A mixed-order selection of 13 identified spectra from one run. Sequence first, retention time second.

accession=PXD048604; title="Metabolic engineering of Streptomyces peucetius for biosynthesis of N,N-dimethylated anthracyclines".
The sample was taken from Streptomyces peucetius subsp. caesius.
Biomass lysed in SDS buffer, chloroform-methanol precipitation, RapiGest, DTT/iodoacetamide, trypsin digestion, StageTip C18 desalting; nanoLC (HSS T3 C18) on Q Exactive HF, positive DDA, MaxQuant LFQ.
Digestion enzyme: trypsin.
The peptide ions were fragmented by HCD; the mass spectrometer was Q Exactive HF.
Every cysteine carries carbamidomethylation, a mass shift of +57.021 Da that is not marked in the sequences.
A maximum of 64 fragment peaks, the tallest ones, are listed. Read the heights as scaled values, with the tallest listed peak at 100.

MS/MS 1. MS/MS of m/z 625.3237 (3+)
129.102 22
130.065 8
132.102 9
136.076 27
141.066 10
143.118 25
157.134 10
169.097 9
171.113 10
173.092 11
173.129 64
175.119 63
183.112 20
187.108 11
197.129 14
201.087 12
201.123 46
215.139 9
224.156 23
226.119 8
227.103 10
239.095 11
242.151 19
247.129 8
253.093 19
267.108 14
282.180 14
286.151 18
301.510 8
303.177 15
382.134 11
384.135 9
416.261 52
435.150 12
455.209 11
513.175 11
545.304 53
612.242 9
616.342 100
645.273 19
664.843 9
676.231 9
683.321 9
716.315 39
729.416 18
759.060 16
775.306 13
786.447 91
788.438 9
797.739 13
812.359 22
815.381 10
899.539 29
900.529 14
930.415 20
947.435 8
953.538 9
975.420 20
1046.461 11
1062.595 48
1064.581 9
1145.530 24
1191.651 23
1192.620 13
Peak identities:
ion	m/z
y1 +R	175.119
y2 +Q	303.177
y3 +L	416.261
y4 +E	545.304
y5 +A	616.342
y7 +GL	786.447
y8 +L	899.539
y9 +Y	1062.595
b2 +VT	201.123
b6	683.321
b7 +E	812.359
b8 +Y	975.420
b10 +LG	1145.530
y2-NH3	286.151
b2-H2O	183.112
b3-H2O	282.180
a2	173.129
a8	947.435
internal LG-CO	143.118
internal LG	171.113
internal AE-CO	173.092
internal AE	201.087
internal LQ	242.151
internal DH	253.093
internal HE	267.108
internal DHE	382.134
internal MDH	384.135
internal MDHE	513.175
Y immonium	136.076
Top candidate: VTVMDHEYLGLAELQR
Estimated probability: 99%
RT: 50.5 min

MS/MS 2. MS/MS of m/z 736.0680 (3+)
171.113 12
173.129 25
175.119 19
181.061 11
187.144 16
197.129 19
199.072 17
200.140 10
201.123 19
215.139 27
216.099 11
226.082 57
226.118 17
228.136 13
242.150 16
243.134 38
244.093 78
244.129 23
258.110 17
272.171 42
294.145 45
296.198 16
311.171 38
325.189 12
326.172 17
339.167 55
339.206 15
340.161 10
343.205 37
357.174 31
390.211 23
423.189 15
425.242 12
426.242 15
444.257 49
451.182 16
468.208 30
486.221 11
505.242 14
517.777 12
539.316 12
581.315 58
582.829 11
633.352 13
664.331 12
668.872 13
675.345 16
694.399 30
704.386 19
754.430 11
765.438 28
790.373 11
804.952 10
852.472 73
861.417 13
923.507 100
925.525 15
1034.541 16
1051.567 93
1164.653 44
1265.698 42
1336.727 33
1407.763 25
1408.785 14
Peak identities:
ion	m/z
y1 +R	175.119
y2 +P	272.171
y3 +A	343.205
y4 +T	444.257
y5 +H	581.315
y6 +L	694.399
y7 +A	765.438
y8 +S	852.472
y9 +A	923.507
y10 +Q	1051.567
y11 +L	1164.653
y11^2	582.829
y12 +T	1265.698
y12^2	633.352
y13 +A	1336.727
y13^2	668.872
y14 +A	1407.763
y14^2	704.386
b2 +EN	244.093
b3 +L	357.174
b4 +E	486.221
y4-H2O	426.242
y10-NH3	1034.541
y10-NH3^2	517.777
b2-H2O	226.082
b3-H2O	339.167
b4-H2O	468.208
a2	216.099
internal VA	171.113
internal TV-CO	173.129
internal LT-CO	187.144
internal LT-H2O	197.129
internal NL-CO	200.140
internal TV	201.123
internal LT	215.139
internal AAT-H2O	226.118
internal NL	228.136
internal LQ	242.150
internal LE	243.134
internal AAT	244.129
Top candidate: ENLELTVAATLQASALHTAPR
Estimated probability: 99%
RT: 61.3 min

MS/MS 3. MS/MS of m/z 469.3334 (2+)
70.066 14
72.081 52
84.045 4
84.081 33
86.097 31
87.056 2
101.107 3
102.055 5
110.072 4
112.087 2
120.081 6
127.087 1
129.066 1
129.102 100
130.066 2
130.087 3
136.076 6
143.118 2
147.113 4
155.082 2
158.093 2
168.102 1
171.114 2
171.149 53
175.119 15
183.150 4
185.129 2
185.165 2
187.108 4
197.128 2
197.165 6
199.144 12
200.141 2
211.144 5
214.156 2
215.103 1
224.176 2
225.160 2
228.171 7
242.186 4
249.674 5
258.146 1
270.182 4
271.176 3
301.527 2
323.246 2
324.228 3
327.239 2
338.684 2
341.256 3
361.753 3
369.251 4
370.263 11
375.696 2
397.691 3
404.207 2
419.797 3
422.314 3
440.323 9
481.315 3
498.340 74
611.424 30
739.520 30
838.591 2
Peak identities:
ion	m/z
y1 +R	175.119
y4 +PLL	498.340
y4^2	249.674
y5 +L	611.424
y6 +K	739.520
y6^2	370.263
y7 +V	838.591
y7^2	419.797
b2 +VV	199.144
b3 +K	327.239
b4 +L	440.323
y1-NH3	158.093
y2-NH3	271.176
y4-NH3	481.315
y6-NH3^2	361.753
b4-H2O	422.314
a2	171.149
internal LP-CO	183.150
internal LP	211.144
internal VK	228.171
internal KL	242.186
internal LPL	324.228
internal VKL	341.256
P immonium	70.066
V immonium	72.081
K-NH3 immonium	84.081
L/I immonium	86.097
K immonium	101.107
R-NH3 immonium	112.087
Top candidate: VVKLPLLR
Estimated probability: 99%
RT: 44.3 min

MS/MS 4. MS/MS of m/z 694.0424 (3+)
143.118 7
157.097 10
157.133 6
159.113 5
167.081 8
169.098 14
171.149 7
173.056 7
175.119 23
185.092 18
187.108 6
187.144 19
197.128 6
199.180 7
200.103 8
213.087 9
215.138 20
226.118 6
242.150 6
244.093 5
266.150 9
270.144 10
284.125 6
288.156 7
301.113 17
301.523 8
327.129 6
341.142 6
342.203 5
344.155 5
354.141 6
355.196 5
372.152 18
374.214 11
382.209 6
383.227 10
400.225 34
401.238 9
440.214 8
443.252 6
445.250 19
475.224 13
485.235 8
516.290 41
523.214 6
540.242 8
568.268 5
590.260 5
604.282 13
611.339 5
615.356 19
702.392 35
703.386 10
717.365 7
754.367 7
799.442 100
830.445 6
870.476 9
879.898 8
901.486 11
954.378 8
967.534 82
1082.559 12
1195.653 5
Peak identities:
ion	m/z
y1 +R	175.119
y3 +AQ	374.214
y4 +A	445.250
y5 +A	516.290
y6 +V	615.356
y7 +S	702.392
y8 +P	799.442
y8^2	400.225
y9 +A	870.476
y10 +P	967.534
y11 +D	1082.559
y12 +L	1195.653
b2 +GD	173.056
b3 +Q	301.113
b4 +A	372.152
b5 +L	485.235
b4-H2O	354.141
b8-H2O	754.367
a4	344.155
internal PS-CO	157.097
internal SV-CO	159.113
internal PS-H2O	167.081
internal PA	169.098
internal PS	185.092
internal SV	187.108
internal TL-CO	187.144
internal TL-H2O	197.128
internal QA	200.103
internal DP	213.087
internal TL	215.138
internal VAA	242.150
internal DQ	244.093
internal PAP	266.150
internal SVT-H2O	270.144
internal DPA	284.125
internal SVT	288.156
internal LLD	342.203
internal APSV	355.196
internal LSVT	401.238
internal TLLD	443.252
Top candidate: GDQALSVTLLDPAPSVAAAQR
Estimated probability: 99%
RT: 54.7 min

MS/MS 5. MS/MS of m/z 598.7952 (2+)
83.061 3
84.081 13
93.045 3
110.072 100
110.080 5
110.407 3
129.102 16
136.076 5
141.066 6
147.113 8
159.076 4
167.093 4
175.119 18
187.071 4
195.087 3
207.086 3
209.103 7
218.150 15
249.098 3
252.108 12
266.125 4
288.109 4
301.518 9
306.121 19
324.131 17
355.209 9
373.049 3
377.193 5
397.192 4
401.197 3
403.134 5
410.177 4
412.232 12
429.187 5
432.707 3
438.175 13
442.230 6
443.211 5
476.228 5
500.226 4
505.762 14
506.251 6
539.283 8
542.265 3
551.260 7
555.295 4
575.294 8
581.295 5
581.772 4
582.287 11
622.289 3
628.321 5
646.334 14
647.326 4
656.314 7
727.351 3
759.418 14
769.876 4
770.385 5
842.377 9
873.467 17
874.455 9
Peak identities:
ion	m/z
y1 +K	147.113
y2 +A	218.150
y3 +H	355.209
y4 +G	412.232
y5 +Y	575.294
y6 +A	646.334
y7 +L	759.418
y8 +N	873.467
y9^2 +H	505.762
b2 +GE	187.071
b3 +H	324.131
b4 +N	438.175
b5 +L	551.260
b6 +A	622.289
b8 +YG	842.377
y1-H2O	129.102
b3-H2O	306.121
a2	159.076
a4	410.177
internal GH-CO	167.093
internal GH	195.087
internal HA	209.103
internal HN	252.108
internal GHA	266.125
internal AYGH	429.187
K-NH3 immonium	84.081
H immonium	110.072
Y immonium	136.076
Top candidate: GEHNLAYGHAK
Estimated probability: 99%
RT: 16.9 min

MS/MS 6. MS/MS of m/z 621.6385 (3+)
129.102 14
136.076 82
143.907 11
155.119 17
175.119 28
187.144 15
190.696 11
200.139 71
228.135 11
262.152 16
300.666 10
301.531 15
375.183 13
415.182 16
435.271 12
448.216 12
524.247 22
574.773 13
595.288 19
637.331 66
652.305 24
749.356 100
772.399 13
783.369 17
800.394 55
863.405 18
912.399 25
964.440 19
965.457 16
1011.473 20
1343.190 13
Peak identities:
ion	m/z
y1 +R	175.119
y4 +SGE	448.216
y5 +F	595.288
y6 +G	652.305
y7 +P	749.356
y7^2	375.183
y8 +N	863.405
y9 +T	964.440
b5	524.247
b6 +L	637.331
b7 +Y	800.394
a7	772.399
Y immonium	136.076
Top candidate: HGSLELYVTNPGFSGER
Estimated probability: 99%
RT: 44.4 min

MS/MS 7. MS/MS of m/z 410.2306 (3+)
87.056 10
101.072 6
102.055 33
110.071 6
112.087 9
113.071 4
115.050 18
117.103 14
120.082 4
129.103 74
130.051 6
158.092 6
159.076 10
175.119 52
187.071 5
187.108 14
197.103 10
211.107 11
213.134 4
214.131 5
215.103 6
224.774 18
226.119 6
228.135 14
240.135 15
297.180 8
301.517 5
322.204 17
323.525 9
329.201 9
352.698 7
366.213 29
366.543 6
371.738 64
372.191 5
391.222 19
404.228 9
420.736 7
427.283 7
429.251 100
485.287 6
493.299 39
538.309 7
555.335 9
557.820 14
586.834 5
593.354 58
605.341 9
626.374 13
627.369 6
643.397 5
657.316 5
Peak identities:
ion	m/z
y1 +R	175.119
y5	643.397
y5^2	322.204
y6^2 +V	371.738
y7^2 +D	429.251
y8^2 +K	493.299
y8^3	329.201
y9^2 +E	557.820
y10^3 +G	391.222
b2 +GG	115.050
b4 +EK	372.191
b7 +DVA	657.316
y1-NH3	158.092
y4-NH3	555.335
y5-NH3	626.374
y7-NH3^2	420.736
a2	87.056
prec-H2O^3	404.228
internal GE-CO	159.076
internal GE	187.071
internal DV-CO	187.108
internal DV	215.103
Q immonium	101.072
E immonium	102.055
R-NH3 immonium	112.087
Top candidate: GGEKDVAQIRR
Estimated probability: 99%
RT: 17.9 min

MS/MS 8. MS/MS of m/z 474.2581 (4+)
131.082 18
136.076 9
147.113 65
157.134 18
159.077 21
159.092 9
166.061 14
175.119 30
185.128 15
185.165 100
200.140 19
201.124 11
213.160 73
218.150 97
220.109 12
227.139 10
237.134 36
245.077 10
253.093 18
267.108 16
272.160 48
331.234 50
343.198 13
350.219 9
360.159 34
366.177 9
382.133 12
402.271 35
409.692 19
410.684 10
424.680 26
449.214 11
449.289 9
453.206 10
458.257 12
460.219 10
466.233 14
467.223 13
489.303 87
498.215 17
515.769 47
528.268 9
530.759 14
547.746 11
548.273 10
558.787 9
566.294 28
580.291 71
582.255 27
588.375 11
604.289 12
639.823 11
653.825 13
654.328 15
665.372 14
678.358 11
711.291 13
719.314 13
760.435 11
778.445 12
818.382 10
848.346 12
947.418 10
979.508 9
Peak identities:
ion	m/z
y1 +K	147.113
y2 +A	218.150
y3 +L	331.234
y4 +A	402.271
y5 +S	489.303
y6 +V	588.375
y9 +DEF	979.508
y10^2 +H	558.787
y14^3	528.268
b2 +VL	213.160
b4 +VH	449.289
b7 +ESI	778.445
b8^2 +H	458.257
b9^2 +D	515.769
b10^2 +E	580.291
b11^2 +F	653.825
y2-H2O	200.140
y2-NH3	201.124
b7-H2O	760.435
a2	185.165
internal SA-CO	131.082
internal AL-CO	157.134
internal SA	159.077
internal AL	185.128
internal VH	237.134
internal DE	245.077
internal HD	253.093
internal HE	267.108
internal SAL	272.160
internal SALA	343.198
internal LVH	350.219
internal VHE	366.177
internal HDE	382.133
internal VHES	453.206
internal HESI	467.223
b11^2 M+1	654.328
Top candidate: VLVHESIHDEFVSALAK
Estimated probability: 99%
RT: 45.1 min

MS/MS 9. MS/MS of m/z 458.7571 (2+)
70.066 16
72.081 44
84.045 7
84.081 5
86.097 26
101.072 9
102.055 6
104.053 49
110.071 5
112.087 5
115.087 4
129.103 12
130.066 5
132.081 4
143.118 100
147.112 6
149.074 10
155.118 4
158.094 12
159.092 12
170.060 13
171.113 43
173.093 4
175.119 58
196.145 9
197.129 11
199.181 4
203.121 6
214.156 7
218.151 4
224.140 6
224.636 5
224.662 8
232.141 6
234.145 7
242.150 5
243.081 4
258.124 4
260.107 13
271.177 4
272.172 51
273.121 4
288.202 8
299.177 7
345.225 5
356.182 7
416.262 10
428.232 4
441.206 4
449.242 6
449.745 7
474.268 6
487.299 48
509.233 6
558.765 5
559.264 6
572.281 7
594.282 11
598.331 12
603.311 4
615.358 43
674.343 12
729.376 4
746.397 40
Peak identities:
ion	m/z
y1 +R	175.119
y2 +L	288.202
y3 +Q	416.262
y4 +A	487.299
y5 +Q	615.358
y6 +M	746.397
b2 +AV	171.113
y1-NH3	158.094
y2-NH3	271.177
y5-NH3	598.331
y6-NH3	729.376
a2	143.118
internal QL-CO	214.156
internal QL	242.150
internal MQ	260.107
V immonium	72.081
Q-NH3 immonium	84.045
L/I immonium	86.097
Q immonium	101.072
M immonium	104.053
R-NH3 immonium	112.087
Top candidate: AVMQAQLR
Estimated probability: 99%
RT: 26.7 min

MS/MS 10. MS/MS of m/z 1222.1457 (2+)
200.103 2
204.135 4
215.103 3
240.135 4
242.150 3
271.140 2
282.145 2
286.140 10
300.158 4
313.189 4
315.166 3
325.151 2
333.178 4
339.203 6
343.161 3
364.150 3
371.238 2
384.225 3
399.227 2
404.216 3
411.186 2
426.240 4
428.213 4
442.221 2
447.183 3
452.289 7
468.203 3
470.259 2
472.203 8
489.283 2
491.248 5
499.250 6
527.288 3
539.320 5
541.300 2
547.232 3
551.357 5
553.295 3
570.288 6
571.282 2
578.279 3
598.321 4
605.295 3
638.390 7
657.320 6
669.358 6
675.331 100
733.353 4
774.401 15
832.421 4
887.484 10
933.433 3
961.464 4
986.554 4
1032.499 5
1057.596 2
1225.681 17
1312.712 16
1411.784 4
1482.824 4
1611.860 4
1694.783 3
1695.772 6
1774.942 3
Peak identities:
ion	m/z
y2 +GK	204.135
y3 +E	333.178
y4 +A	404.216
y5 +S	491.248
y6 +S	578.279
y7 +P	675.331
y8 +V	774.401
y9 +L	887.484
y10 +V	986.554
y11 +A	1057.596
y13 +PA	1225.681
y14 +S	1312.712
y15 +V	1411.784
y16 +A	1482.824
y17 +E	1611.860
y18 +Y	1774.942
b2 +VD	215.103
b3 +A	286.140
b4 +L	399.227
b5 +Q	527.288
b6 +A	598.321
b7 +A	669.358
b8 +Y	832.421
b9 +E	961.464
b10 +A	1032.499
y3-H2O	315.166
y7-H2O	657.320
internal QA	200.103
internal PAA	240.135
internal LQ	242.150
internal QAA	271.140
internal DAL	300.158
internal ALQ	313.189
internal PAAV	339.203
internal PSSA	343.161
internal AYE	364.150
internal ALQA	384.225
internal DALQ	428.213
internal PAAVL	452.289
internal PSSAE	472.203
internal PAAVLV	551.357
Top candidate: VDALQAAYEAVSPAAVLVPSSAEGK
Estimated probability: 99%
RT: 64.9 min

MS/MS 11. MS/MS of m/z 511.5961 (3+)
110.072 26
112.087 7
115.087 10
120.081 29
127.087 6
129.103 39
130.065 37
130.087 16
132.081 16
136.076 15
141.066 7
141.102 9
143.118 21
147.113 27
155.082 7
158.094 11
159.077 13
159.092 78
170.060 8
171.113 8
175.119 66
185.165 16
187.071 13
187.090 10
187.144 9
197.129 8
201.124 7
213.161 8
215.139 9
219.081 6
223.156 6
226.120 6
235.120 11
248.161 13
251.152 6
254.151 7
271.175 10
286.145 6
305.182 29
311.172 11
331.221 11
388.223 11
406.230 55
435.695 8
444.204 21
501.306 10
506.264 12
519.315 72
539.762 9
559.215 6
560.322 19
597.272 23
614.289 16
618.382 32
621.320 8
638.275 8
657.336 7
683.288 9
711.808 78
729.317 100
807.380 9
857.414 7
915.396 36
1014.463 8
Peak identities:
ion	m/z
y1 +K	147.113
y2 +T	248.161
y3 +G	305.182
y4 +T	406.230
y5 +I	519.315
y6 +V	618.382
b2 +AV	171.113
b6	614.289
b7 +D	729.317
b8 +W	915.396
b9 +V	1014.463
y1-H2O	129.103
y1-NH3	130.087
y4-H2O	388.223
y5-H2O	501.306
a2	143.118
internal TG-H2O	141.066
internal TG	159.077
internal VI-CO	185.165
internal IT-CO	187.144
internal IT-H2O	197.129
internal VI	213.161
internal IT	215.139
R-NH3 immonium	112.087
W immonium	159.092
Top candidate: AVRDGDDWVITGTK
Estimated probability: 99%
RT: 35.7 min

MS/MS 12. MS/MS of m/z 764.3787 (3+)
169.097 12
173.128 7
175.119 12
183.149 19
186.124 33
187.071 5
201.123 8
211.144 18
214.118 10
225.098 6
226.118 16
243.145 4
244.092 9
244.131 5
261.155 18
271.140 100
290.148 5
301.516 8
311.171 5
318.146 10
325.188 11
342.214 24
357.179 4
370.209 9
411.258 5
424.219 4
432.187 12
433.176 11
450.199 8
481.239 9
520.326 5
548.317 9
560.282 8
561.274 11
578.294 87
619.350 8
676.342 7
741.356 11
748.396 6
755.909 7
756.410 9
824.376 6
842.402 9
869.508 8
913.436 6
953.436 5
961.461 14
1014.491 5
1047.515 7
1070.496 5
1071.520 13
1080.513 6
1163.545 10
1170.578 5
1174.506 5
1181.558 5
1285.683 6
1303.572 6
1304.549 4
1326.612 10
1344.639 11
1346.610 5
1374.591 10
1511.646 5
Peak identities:
ion	m/z
y2 +NK	261.155
y3 +Y	424.219
y4 +G	481.239
y5 +P	578.294
y6 +Y	741.356
y7 +T	842.402
y8 +A	913.436
y9 +T	1014.491
y10 +C	1174.506
y11 +E	1303.572
y12 +A	1374.591
y13 +H	1511.646
y17^2	961.461
b3 +GVN	271.140
b4 +V	370.209
y2-NH3	244.131
y5-NH3	561.274
a3	243.145
a4	342.214
internal LS-CO	173.128
internal PL-CO	183.149
internal VN-CO	186.124
internal LS	201.123
internal PL	211.144
internal VN	214.118
internal SH	225.098
internal NVP	311.171
internal YPG	318.146
internal PLLS	411.258
internal PGYN	432.187
internal PLLSH	548.317
Top candidate: GVNVPLLSHAECTATYPGYNK
Estimated probability: 99%
RT: 46.9 min

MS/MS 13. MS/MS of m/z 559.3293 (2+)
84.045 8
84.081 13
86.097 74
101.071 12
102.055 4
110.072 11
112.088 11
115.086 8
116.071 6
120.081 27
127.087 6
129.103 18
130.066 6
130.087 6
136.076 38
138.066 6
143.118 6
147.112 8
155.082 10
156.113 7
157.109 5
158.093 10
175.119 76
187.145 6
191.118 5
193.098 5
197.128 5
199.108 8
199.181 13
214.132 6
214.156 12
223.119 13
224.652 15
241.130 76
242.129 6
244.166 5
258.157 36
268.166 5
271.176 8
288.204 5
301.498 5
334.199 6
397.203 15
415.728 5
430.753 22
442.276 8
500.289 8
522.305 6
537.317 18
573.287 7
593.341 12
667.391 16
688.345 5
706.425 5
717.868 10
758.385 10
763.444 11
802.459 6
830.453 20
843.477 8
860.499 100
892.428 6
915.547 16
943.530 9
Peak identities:
ion	m/z
y1 +R	175.119
y2 +L	288.204
y4 +AY	522.305
y5 +A	593.341
y6 +L	706.425
y7 +G	763.444
y8 +P	860.499
y8^2	430.753
b2 +TR	258.157
b7	667.391
b7^2	334.199
b8 +Y	830.453
b8^2	415.728
b9 +L	943.530
y1-H2O	157.109
y1-NH3	158.093
y2-NH3	271.176
y8-NH3	843.477
y9-NH3^2	500.289
b2-NH3	241.130
a8	802.459
a9	915.547
internal PG-CO	127.087
internal PG	155.082
internal PGL	268.166
L/I immonium	86.097
R-NH3 immonium	112.088
Y immonium	136.076
Top candidate: TRPGLAAYLR
Estimated probability: 99%
RT: 37.4 min